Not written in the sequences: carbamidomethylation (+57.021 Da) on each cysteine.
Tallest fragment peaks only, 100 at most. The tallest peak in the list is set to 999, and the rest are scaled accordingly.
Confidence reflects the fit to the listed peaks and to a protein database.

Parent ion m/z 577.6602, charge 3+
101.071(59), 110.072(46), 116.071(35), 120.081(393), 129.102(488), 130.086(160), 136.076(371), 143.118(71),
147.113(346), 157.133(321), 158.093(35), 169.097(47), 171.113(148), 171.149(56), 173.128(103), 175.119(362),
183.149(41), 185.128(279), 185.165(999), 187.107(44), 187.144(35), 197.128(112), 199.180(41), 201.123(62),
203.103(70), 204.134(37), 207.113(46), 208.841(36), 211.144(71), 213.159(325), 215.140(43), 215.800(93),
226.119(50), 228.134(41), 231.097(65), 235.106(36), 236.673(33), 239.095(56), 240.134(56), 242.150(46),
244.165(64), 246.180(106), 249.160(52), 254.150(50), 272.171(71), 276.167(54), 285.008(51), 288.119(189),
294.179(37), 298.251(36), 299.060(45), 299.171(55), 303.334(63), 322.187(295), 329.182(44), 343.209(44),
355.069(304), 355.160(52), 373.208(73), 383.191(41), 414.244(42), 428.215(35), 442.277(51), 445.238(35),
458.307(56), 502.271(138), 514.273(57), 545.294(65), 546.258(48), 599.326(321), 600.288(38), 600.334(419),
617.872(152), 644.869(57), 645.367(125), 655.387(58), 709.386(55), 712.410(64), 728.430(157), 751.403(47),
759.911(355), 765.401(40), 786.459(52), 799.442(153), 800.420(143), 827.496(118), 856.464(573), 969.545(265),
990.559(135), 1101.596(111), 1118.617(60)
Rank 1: VITEGLQYVKPGAEVK - high, 99%
Modifications: none | Formula: C79H131N19O24 | Backbone bonds with an ion: 10 of 15 | Neutral mass: 1729.959 Da
Explained peaks:
  147.113 y1
  246.180 y2
  600.334 y6
  728.430 y7
  827.496 y8
  990.559 y9
  1118.617 y10
  644.869 y12(2+)
  709.386 y13(2+)
  759.911 y14(2+)
  213.159 b2
  129.102 y1-18
  130.086 y1-17
  1101.596 y10-17
  751.403 y14-17(2+)
  185.165 a2
  226.119 int. PGA
  288.119 int. TEG
  299.171 int. GLQ
  355.160 int. PGAE
  428.215 int. EGLQ
  101.071 immonium Q
  136.076 immonium Y
Probable co-eluting peptide: ALIGSLGQAAPR/2 at m/z 577.34, with y1 175.119, b2 185.128, y2 272.171, y3 343.209, y4 414.244, y6 599.326, y7 712.410, y8 799.442, y9 856.464, y10 969.545

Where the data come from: Proteolysis was carried out with trypsin. The data come from Q Exactive HF.